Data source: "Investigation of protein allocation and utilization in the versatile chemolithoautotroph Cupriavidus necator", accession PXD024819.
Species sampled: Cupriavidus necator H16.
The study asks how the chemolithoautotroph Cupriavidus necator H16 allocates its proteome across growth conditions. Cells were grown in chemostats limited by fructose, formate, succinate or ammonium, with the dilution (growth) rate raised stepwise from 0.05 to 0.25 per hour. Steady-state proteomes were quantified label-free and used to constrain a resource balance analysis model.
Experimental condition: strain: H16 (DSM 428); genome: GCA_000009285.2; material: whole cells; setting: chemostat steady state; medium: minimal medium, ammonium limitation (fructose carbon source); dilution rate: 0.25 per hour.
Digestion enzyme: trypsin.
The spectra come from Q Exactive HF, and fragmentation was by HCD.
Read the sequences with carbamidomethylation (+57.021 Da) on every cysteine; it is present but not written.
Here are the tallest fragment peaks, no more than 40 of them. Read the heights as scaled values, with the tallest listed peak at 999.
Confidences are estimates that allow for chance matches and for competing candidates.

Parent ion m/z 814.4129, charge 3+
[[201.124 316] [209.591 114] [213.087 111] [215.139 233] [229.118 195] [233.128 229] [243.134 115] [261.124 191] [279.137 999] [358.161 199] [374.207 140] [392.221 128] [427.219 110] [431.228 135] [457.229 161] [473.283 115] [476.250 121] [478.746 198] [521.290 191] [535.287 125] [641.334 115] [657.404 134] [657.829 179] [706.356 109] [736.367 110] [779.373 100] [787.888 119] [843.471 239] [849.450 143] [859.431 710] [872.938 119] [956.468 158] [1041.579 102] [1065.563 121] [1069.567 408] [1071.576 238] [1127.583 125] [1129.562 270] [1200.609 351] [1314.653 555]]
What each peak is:
y2	279.137
b7	859.431
b11	1314.653
b9	1069.567
b10	1200.609
a2	215.139
int(PY-28)	233.128
b8^2	478.746
int(PY)	261.124
b11^2	657.829
y8-18	849.450
int(PYL)	374.207
int(PYLG)	431.228
y3	392.221
b9^2	535.287
y10	1127.583
b13^2	787.888
b15^2	872.938
b2	243.134
int(PD)	213.087
y7-18	736.367
b12^2	706.356
a9	1041.579
b13-17^2	779.373
Leading candidate: IETRFPDPLMNPYLGFSALLM(+15.99)
Conf.: very high
Theoretical neutral mass: 2440.2171 Da; Mass error: -0.1 ppm; Explained intensity: 67%; Bond coverage: 11 of 20; Termini: one end was not made by the enzyme